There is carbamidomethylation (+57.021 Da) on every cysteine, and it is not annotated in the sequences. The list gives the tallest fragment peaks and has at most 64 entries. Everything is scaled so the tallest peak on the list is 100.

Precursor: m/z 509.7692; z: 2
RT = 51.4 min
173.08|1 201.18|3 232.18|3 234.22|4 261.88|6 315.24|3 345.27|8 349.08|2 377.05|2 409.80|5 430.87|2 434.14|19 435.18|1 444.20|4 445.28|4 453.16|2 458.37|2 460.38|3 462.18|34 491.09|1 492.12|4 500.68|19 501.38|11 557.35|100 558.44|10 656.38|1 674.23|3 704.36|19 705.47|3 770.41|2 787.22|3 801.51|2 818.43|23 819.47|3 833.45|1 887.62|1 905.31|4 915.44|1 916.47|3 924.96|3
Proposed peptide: LSNFPDIGR
Confidence: 0.99
PTMs: none
Mass error: -0.5 ppm
Explained intensity: 79%
Source protein: Uncharacterized protein (NPIL_652161, A0A8X6IDJ7)
Residues: 5-13
Observed mass: 1017.524 Da
Order taken from the database: G8-R9
Peaks accounted for: 201.18 b2, 232.18 y2, 315.24 b3, 345.27 y3, 409.80 y7^2+, 444.20 b4-H2O, 445.28 b4-NH3, 453.16 y8^2+, 460.38 y4, 462.18 b4, 500.68 precursor-H2O^2+, 557.35 y5, 558.44 y5 M+1, 674.23 b6, 704.36 y6, 705.47 y6 M+1, 770.41 b7-NH3, 818.43 y7, 819.47 y7 M+1, 905.31 y8

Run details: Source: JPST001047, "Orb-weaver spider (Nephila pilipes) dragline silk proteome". The sample derives from Nephila pilipes. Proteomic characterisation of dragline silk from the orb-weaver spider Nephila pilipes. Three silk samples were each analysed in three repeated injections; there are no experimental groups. Sample conditions: material: dragline silk. Proteolysis was carried out with trypsin. The instrument used was LTQ Orbitrap. Fragment tolerance: 0.5 m/z.